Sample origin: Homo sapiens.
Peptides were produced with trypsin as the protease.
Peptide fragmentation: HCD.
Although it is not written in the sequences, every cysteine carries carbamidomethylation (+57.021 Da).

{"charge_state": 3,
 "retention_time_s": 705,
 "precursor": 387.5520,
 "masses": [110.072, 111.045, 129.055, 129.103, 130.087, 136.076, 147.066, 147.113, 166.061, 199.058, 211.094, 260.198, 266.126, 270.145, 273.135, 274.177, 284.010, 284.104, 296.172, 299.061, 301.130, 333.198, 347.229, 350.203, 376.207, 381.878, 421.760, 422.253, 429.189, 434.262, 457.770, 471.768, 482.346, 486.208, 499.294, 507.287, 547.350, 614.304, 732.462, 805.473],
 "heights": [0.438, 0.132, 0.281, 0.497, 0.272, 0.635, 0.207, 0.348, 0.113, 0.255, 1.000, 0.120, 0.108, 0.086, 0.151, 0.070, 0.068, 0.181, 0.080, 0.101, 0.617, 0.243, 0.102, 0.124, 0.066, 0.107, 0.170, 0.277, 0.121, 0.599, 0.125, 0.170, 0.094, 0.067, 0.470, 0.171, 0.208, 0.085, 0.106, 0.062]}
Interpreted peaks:
mz,ion
147.113,y1 +K
260.198,y2 +L
347.229,y3 +S
434.262,y4 +S
547.350,y5 +I
274.177,y5++
732.462,y7 +GK
499.294,y9++ +HQ
333.198,y9+++
301.130,b2 +YH
429.189,b3 +Q
486.208,b4 +G
614.304,b5 +K
129.103,y1-H2O
130.087,y1-NH3
421.760,y8-H2O++
422.253,y8-NH3++
273.135,a2
381.878,prec-NH3+++
266.126,internal-HQ
110.072,H immonium
136.076,Y immonium
Plausible peptides:
1. YHQGKISSLK (prob. 99%)
Elemental formula: C52H85N15O15
Protein match: Mevalonate kinase (MVK, Q03426)
Residues: 216-225
Measured neutral mass: 1159.634 Da
Residues whose order the peaks leave open: none